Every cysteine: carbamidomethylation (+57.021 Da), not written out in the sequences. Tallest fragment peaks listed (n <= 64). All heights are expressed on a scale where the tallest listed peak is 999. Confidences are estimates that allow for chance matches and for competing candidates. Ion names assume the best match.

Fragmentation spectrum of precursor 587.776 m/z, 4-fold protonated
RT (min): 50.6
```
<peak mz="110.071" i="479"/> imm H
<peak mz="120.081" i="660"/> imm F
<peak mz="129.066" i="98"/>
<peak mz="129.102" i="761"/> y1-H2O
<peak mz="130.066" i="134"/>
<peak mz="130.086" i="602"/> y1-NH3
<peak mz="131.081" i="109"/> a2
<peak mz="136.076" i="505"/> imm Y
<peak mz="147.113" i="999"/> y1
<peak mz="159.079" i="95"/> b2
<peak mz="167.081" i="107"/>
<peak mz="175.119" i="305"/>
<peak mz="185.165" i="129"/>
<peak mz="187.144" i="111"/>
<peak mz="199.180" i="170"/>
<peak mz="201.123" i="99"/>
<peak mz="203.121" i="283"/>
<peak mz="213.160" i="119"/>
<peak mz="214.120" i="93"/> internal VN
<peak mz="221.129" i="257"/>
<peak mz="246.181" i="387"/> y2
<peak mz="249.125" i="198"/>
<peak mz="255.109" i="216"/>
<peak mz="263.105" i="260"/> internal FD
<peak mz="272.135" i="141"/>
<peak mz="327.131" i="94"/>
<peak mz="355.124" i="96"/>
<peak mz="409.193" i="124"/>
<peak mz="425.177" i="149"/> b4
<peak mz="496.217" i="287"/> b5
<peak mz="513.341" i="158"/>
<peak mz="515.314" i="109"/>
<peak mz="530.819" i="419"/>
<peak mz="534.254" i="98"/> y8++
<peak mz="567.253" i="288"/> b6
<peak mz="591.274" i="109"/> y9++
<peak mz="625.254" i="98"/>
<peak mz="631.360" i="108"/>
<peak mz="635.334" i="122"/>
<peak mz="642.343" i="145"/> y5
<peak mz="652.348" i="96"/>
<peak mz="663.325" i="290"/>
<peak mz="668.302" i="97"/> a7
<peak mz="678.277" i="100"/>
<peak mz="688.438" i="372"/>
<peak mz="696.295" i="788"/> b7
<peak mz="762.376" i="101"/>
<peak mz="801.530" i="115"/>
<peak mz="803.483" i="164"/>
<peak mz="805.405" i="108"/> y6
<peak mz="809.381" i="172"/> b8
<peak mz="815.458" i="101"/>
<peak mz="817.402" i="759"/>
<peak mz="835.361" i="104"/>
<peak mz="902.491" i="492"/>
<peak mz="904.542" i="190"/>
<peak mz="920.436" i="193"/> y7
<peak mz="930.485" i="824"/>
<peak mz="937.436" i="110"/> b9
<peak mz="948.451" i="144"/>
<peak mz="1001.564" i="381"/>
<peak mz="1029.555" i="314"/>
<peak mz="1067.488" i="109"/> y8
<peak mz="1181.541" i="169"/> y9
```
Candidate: ASEHAAEIQMVNFDYHQMVK - high, 99%
Cleavages seen: 14 of 19; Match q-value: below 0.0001; Source protein: Synaptojanin-1 (SYNJ1, A0A5F9CCT6); Neutral mass: 2347.075 Da; Residues whose order the peaks leave open: A1-S2, E3-H4, M10-V11, H16-M18
Probably co-isolated: DRPFFPGLVK [z=2] - b2 = 272.135 | y5 = 513.341 | b5 = 663.325 | b7 = 817.402 | b8 = 930.485 | b9 = 1029.555

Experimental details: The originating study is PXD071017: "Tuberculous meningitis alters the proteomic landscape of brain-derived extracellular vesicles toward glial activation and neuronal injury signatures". The sample under study is from Oryctolagus cuniculus. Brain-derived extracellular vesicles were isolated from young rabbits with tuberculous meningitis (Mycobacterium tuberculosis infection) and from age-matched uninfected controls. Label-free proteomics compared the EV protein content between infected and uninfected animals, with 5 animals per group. Conditions of this sample: material: brain-derived extracellular vesicles. The digest was prepared with trypsin. Acquisition instrument: Orbitrap Exploris 240.